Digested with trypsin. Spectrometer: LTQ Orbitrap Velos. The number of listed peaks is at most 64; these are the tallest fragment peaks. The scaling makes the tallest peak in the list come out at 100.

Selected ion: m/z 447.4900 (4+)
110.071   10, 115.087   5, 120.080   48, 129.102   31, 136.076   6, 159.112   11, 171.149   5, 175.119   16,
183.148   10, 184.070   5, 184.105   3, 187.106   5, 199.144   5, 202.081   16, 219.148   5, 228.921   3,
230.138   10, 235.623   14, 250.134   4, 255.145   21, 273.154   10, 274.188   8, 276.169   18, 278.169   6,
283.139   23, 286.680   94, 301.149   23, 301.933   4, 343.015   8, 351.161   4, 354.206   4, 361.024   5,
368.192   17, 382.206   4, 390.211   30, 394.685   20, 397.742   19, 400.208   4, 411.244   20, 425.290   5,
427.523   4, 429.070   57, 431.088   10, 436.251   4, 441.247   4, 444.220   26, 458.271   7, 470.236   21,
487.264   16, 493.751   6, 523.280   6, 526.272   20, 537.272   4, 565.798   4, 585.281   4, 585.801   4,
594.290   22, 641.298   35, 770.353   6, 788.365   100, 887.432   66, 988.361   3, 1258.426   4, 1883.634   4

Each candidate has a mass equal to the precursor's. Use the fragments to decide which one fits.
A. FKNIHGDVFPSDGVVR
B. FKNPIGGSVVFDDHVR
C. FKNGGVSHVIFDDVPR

(B)
How many b and y ions does each candidate match? 5 for A, 15 for B and 4 for C.

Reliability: very likely
Fragment annotation: 788.365 y6 | 887.432 y7 | 120.080 imm(F) | 641.298 y5 | 390.211 b3 | 444.220 y7++ | 301.149 int GGSV | 594.290 y11++ | 470.236 b4-NH3 | 411.244 y3 | 394.685 y6++ | 526.272 y4 | 276.169 b2 | 175.119 y1 | 202.081 int GGS | 487.264 b4 | 235.623 b4-NH3++ | 159.112 int SV-CO | 110.071 imm(H) | 274.188 y2 | 493.751 y8++ | 770.353 y6-H2O | 199.144 int VV | 171.149 int VV-CO | 184.070 int GGS-H2O | 187.106 int SV | 382.206 int NPIG | 585.281 y11-H2O++ | 537.272 y9++